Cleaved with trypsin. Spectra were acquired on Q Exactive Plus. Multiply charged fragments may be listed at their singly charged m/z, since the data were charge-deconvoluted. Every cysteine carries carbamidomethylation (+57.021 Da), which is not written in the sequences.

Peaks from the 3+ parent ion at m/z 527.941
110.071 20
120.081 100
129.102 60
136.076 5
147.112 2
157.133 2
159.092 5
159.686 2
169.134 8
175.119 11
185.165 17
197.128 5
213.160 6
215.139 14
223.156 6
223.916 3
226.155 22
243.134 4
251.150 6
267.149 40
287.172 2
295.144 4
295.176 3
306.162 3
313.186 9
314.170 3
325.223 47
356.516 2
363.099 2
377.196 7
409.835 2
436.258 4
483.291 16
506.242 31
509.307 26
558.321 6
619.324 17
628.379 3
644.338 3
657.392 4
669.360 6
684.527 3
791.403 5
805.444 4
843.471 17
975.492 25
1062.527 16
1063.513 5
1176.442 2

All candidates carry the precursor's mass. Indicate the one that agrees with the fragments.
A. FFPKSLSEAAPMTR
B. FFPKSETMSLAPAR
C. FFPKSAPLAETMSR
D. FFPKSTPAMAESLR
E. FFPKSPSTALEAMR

FFPKSPSTALEAMR, option E.

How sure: near certain
Peaks accounted for: 120.081 = F immonium | 175.119 = y1 | 215.139 = internal-LE-CO | 226.155 = internal-PK | 243.134 = internal-LE | 267.149 = a2 | 295.144 = b2 | 295.176 = internal-PKS-H2O | 306.162 = y2 | 313.186 = internal-PKS | 314.170 = internal-ALE | 377.196 = y3 | 506.242 = y4 | 619.324 = y5 | 644.338 = y12 2+ | 791.403 = b7 | 975.492 = y9 | 1062.527 = y10